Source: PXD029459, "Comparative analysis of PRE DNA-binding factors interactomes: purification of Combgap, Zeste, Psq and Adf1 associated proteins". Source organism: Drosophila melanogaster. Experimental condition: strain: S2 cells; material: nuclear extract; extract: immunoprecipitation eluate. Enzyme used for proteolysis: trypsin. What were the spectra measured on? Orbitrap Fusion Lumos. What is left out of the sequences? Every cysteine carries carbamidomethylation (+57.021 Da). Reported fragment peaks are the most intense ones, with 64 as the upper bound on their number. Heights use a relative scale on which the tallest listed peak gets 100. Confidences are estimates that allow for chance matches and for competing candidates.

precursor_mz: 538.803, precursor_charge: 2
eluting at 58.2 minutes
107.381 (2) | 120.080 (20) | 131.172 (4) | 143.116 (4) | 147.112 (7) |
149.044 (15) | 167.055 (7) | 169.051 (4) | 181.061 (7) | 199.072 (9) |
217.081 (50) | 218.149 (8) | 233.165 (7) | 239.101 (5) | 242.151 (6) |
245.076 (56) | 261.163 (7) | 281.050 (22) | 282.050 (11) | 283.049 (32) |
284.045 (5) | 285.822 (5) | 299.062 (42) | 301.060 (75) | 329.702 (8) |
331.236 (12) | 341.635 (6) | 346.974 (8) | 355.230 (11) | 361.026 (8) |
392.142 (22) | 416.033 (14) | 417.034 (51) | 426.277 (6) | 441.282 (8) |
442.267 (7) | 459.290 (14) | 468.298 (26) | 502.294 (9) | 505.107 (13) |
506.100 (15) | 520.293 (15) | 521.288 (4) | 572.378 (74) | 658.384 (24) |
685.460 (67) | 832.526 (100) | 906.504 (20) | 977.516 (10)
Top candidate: DEFLIQLAK, 99%
Modified residues: none; Elemental formula: C50H81N11O15; Bond coverage: 7 of 8; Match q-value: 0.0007; From protein: Beta hydroxy acid dehydrogenase 2 (Had2, Q5U1B0); Position in protein: 301-309; Organism: Drosophila melanogaster; Observed mass: 1075.591 Da
What each peak is: 832.526 is y7, 572.378 is y5, 685.460 is y6, 245.076 is b2, 217.081 is a2, 392.142 is b3, 120.080 is immonium F, 459.290 is y4, 331.236 is y3, 355.230 is int(LIQ), 441.282 is y4-H2O, 218.149 is y2, 442.267 is y4-NH3, 147.112 is y1, 242.151 is int(IQ)